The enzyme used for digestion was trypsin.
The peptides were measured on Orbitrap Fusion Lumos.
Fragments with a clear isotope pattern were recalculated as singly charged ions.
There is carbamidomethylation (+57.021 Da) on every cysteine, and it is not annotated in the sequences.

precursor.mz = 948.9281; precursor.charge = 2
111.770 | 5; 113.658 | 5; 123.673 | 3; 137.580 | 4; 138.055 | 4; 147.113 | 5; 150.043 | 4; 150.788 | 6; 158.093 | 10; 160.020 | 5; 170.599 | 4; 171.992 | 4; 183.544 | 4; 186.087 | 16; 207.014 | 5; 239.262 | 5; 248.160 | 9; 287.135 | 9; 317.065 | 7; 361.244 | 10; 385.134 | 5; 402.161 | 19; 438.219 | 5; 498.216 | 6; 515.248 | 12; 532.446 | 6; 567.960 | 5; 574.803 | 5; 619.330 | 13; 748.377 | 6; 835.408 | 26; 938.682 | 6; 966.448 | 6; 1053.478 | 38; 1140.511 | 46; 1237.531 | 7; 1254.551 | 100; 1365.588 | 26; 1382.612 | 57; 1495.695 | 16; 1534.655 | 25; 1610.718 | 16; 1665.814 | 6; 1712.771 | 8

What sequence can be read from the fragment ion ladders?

The precursor ion (m/z 948.9281, charge 2+) has a neutral mass of 1895.842 Da.

Starting from water plus a proton (19.018), the y series reads from the C-terminus:
y1 147.113: +128.095 = K
y2 248.160: +101.047 = T
y3 361.244: +113.084 = L/I
y5 619.330: +258.086 = a gap consistent with E + E
y6 748.377: +129.047 = E
y7 835.408: +87.031 = S
y8 966.448: +131.040 = M
y9 1053.478: +87.030 = S
y10 1140.511: +87.033 = S
y11 1254.551: +114.040 = N
y12 1382.612: +128.061 = Q
y13 1495.695: +113.083 = L/I
y14 1610.718: +115.023 = D
Mass difference, last y ion to MH+: 286.13 = a gap, not read here

The b series goes from the N-terminus, and its starting value is a proton (1.007):
b2 186.087: +185.080 = maybe A + N, or G + Q; order not shown
b3 287.135: +101.048 = T
b4 402.161: +115.026 = D
b5 515.248: +113.087 = L/I

From these steps alone: (185.080 Da)TDLQNSSMSE(258.086 Da)LTK. L is written for L/I.

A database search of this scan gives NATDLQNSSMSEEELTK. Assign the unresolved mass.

NA accounts for the 185.080 gap (calc. 185.080).
EE accounts for the 258.086 gap (calc. 258.085).
Whole peptide: calculated 1895.842 Da, measured 1895.842.

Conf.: 99%
Annotated peaks:
* 1254.55 = y11
* 1382.61 = y12
* 1140.51 = y10
* 1053.48 = y9
* 835.41 = y7
* 1365.59 = y12-NH3
* 402.16 = b4
* 186.09 = b2
* 1610.72 = y14
* 1495.70 = y13
* 619.33 = y5
* 515.25 = b5
* 158.09 = a2
* 361.24 = y3
* 287.14 = b3
* 248.16 = y2
* 1237.53 = y11-NH3
* 966.45 = y8
* 748.38 = y6
* 498.22 = b5-NH3
* 385.13 = b4-NH3
* 147.11 = y1